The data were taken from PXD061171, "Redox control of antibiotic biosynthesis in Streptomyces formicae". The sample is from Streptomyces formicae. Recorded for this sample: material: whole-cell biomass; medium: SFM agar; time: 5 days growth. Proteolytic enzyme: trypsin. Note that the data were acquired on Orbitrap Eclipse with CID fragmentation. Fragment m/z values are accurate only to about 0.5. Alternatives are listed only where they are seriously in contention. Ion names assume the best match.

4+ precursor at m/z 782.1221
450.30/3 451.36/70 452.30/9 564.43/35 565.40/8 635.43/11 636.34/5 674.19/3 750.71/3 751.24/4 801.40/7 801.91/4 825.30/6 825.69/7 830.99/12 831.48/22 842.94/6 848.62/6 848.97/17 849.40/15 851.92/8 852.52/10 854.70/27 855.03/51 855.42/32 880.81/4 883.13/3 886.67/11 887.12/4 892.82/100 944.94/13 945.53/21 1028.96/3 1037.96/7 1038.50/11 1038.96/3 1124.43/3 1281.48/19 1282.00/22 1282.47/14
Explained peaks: 451.36 -> y1, 564.43 -> y2, 635.43 -> y3, 801.40 -> b13(2+), 851.92 -> b14(2+), 944.94 -> b16(2+), 1037.96 -> b18(2+), 1282.00 -> b23(2+), 842.94 -> b14-H2O(2+), 1028.96 -> b18-H2O(2+), 452.30 -> y1 M+1, 565.40 -> y2 M+1
Proposed sequence: (tmtpro)-SPDGSVEHTGDNTTGEGEGDDEAIK(tmtpro)
ID confidence: 90%
PTMs: a TMTpro tag on the N-terminus and a TMTpro tag on K25; Monoisotopic mass: 3124.4566 Da; Explained intensity: 32%; Cleavages seen: 7 of 24; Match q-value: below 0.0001; Protein match: Tellurium resistance protein TerD (KY5_2444c, A0A291Q782); Position in protein: 68-92; Protein's organism: Streptomyces formicae; Observed mass: 3124.459 Da; Residues the ladder does not order: S1-T13, G15-E16, G17-E18, G19-E22